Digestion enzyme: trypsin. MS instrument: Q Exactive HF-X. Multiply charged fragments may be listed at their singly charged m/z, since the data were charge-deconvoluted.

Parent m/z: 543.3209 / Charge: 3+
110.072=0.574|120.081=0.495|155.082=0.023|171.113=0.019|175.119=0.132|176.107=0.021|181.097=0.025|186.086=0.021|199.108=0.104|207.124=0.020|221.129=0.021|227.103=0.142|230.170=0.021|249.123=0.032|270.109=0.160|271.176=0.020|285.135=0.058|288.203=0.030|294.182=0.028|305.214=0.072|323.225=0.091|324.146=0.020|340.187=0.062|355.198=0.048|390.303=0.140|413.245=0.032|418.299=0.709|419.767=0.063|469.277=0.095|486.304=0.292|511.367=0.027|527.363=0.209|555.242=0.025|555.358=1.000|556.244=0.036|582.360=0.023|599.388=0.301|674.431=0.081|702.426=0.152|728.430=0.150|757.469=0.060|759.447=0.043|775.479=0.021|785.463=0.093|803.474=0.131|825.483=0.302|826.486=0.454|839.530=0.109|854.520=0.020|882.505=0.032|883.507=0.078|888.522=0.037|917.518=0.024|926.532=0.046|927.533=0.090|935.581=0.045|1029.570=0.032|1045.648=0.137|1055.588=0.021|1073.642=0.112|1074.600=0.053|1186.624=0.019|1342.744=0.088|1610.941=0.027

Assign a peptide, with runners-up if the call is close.
- (tmtpro)-IHFTPELPTIR (confidence 0.99)

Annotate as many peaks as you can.
* 110.072 = Imm-H
* 120.081 = Imm-F
* 171.113 = internal TP-CO
* 175.119 = y1
* 181.097 = internal TP-H2O
* 199.108 = internal TP
* 221.129 = internal FT-CO
* 227.103 = internal PE
* 249.123 = internal FT
* 271.176 = y2-NH3
* 285.135 = internal HF
* 288.203 = y2
* 305.214 = intact tag
* 340.187 = internal PEL
* 390.303 = a1
* 413.245 = y7++
* 418.299 = b1
* 469.277 = y4-NH3
* 486.304 = y4
* 527.363 = a2
* 555.358 = b2
* 582.360 = y5-NH3
* 599.388 = y5
* 674.431 = a3
* 702.426 = b3
* 728.430 = y6
* 775.479 = a4
* 785.463 = b4-H2O
* 803.474 = b4
* 825.483 = y7
* 926.532 = y8
* 1029.570 = b6
* 1055.588 = y9-H2O

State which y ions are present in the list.
y1, y2, y4, y5, y6, y7 and y8.